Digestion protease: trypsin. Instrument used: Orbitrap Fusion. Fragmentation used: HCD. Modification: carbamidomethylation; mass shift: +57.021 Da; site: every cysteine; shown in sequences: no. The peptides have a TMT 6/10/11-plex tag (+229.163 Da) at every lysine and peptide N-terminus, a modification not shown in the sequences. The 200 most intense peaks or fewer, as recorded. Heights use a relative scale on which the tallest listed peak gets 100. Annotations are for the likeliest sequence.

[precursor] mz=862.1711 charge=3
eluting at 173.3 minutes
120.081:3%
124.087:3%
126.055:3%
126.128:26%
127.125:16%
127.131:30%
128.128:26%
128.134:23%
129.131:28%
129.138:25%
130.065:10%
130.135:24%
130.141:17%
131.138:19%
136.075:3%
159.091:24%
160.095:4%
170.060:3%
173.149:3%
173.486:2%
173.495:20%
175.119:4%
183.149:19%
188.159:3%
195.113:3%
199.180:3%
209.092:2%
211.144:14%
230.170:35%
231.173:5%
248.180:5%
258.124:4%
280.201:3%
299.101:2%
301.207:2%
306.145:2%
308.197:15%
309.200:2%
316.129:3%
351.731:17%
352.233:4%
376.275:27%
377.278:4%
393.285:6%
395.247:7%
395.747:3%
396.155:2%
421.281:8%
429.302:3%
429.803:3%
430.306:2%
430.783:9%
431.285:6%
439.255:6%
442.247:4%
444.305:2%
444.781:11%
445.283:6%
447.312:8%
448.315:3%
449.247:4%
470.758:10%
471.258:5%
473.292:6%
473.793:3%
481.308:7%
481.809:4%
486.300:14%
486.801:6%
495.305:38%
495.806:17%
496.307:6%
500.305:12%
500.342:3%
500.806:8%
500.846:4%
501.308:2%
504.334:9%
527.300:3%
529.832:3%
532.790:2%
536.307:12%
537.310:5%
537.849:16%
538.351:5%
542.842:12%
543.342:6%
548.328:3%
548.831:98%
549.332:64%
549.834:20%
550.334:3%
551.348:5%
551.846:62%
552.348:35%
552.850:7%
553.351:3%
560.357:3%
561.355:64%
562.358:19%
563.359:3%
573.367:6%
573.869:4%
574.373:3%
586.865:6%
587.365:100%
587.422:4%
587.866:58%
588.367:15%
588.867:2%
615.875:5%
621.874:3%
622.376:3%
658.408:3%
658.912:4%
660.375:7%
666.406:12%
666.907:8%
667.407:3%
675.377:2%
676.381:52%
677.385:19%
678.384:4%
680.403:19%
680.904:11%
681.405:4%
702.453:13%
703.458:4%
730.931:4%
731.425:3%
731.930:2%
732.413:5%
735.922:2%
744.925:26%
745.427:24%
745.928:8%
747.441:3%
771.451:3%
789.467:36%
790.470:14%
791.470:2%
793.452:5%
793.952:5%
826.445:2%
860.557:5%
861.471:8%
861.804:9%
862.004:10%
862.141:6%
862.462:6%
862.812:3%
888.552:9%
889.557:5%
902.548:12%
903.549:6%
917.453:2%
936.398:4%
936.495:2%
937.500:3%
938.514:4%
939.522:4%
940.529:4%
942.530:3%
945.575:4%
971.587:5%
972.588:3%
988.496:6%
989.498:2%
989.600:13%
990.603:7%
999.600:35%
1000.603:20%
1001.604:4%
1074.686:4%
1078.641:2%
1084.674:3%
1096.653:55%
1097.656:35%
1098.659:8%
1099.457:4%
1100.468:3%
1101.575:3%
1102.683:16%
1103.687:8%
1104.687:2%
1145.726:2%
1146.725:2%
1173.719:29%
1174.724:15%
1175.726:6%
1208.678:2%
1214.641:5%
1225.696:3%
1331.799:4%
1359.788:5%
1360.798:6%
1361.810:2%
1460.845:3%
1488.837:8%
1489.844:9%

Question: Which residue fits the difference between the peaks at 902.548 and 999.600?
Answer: Subtraction gives 97.052, which matches the residue mass of proline (P) (97.053).

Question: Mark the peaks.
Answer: 126.128 -> tag reporter; 127.125 -> tag reporter; 127.131 -> tag reporter; 128.128 -> tag reporter; 128.134 -> tag reporter; 129.131 -> tag reporter; 129.138 -> tag reporter; 130.135 -> tag reporter; 130.141 -> tag reporter; 131.138 -> tag reporter; 159.091 -> imm(W); 160.095 -> imm(W)+i; 183.149 -> internal PL-CO; 195.113 -> internal PP; 211.144 -> internal PL; 230.170 -> cleaved tag; 231.173 -> cleaved tag+i; 258.124 -> internal AW; 308.197 -> internal PPL; 309.200 -> internal PPL+i; 316.129 -> internal WE; 351.731 -> b2^2; 352.233 -> b2^2+i; 376.275 -> y1; 377.278 -> y1+i; 395.247 -> b3^2; 395.747 -> b3^2+i; 421.281 -> internal PPLI; 429.302 -> y2-H2O; 439.255 -> internal PLID; 444.781 -> b4^2; 445.283 -> b4^2+i; 447.312 -> y2; 448.315 -> y2+i; 486.300 -> b5-H2O^2; 486.801 -> b5-H2O^2+i; 495.305 -> b5^2; 495.806 -> b5^2+i; 496.307 -> b5^2+2i; 500.305 -> y8^2; 500.806 -> y8^2+i; 501.308 -> y8^2+2i; 504.334 -> y3; 536.307 -> internal PPLID; 537.310 -> internal PPLID+i; 542.842 -> b6-H2O^2; 543.342 -> y4-H2O; 548.831 -> y9^2; 549.332 -> y9^2+i; 549.834 -> y9^2+2i; 550.334 -> y9^2+3i; 551.846 -> b6^2; 552.348 -> b6^2+i; 552.850 -> b6^2+2i; 553.351 -> b6^2+3i; 561.355 -> y4; 562.358 -> y4+i; 563.359 -> y4+2i; 587.365 -> b7^2; 587.422 -> b1; 587.866 -> b7^2+i; 588.367 -> b7^2+2i; 588.867 -> b7^2+3i; 676.381 -> y5; 677.385 -> y5+i; 678.384 -> y5+2i; 680.403 -> b8^2; 680.904 -> b8^2+i; 681.405 -> b8^2+2i; 702.453 -> b2; 703.458 -> b2+i; 735.922 -> b9-H2O^2; 744.925 -> b9^2; 745.427 -> b9^2+i; 745.928 -> b9^2+2i; 771.451 -> y6-H2O; 789.467 -> y6; 790.470 -> y6+i; 791.470 -> y6+2i; 793.452 -> b10^2; 793.952 -> b10^2+i; 860.557 -> a4; 888.552 -> b4; 889.557 -> b4+i; 902.548 -> y7; 903.549 -> y7+i; 971.587 -> b5-H2O; 972.588 -> b5-H2O+i; 989.600 -> b5; 990.603 -> b5+i; 999.600 -> y8; 1000.603 -> y8+i; 1001.604 -> y8+2i; 1074.686 -> a6; 1078.641 -> y9-H2O; 1084.674 -> b6-H2O; 1096.653 -> y9; 1097.656 -> y9+i; 1098.659 -> y9+2i; 1102.683 -> b6; 1103.687 -> b6+i; 1104.687 -> b6+2i; 1145.726 -> a7; 1146.725 -> a7+i; 1173.719 -> b7; 1174.724 -> b7+i; 1175.726 -> b7+2i; 1208.678 -> y10-NH3; 1225.696 -> y10; 1331.799 -> a8; 1359.788 -> b8; 1360.798 -> b8+i; 1361.810 -> b8+2i; 1460.845 -> a9; 1488.837 -> b9; 1489.844 -> b9+i

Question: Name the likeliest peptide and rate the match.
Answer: KDSVTLAWEPPLIDGGAK
Estimated confidence: 99%
Another precursor seems to contribute: LTESPCALVASQYGWSGNMER [z=3] - 175.119 -> y1; 660.375 -> b4; 917.453 -> b6; 936.398 -> y8; 988.496 -> b7; 1099.457 -> y9; 1101.575 -> b8